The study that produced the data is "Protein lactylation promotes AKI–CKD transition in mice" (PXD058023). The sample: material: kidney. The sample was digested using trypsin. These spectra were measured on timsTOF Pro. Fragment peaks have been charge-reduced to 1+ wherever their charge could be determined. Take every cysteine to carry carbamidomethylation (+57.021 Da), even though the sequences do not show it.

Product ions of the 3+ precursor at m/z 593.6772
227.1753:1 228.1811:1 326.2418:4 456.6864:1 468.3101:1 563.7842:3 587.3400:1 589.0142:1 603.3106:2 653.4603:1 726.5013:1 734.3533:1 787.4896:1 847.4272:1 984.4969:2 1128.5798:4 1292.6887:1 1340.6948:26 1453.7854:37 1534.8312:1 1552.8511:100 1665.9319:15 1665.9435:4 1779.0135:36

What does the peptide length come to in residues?
Peptide length = 16 residues.

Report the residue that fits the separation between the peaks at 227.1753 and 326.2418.
Taking the difference yields 99.0665, in agreement with valine (V), residue mass 99.0684.

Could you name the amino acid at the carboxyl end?
Lysine [K].

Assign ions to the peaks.
1552.8511 y(14)
1453.7854 y(13)
1779.0135 precursor
1340.6948 y(12)
1665.9319 y(15)
326.2418 b(3)
563.7842 y(11)++
984.4969 y(9)
603.3106 y(6)
847.4272 y(8)
653.4603 b(5)
1534.8312 y(14)-H2O
734.3533 y(7)
227.1753 b(2)

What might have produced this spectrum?
LLVLK[+86.0368]AAHLMDVAGNK
Conf.: 0.90
Runners-up: nothing close

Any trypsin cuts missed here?
None were missed.

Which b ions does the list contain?
b2, b3 and b5.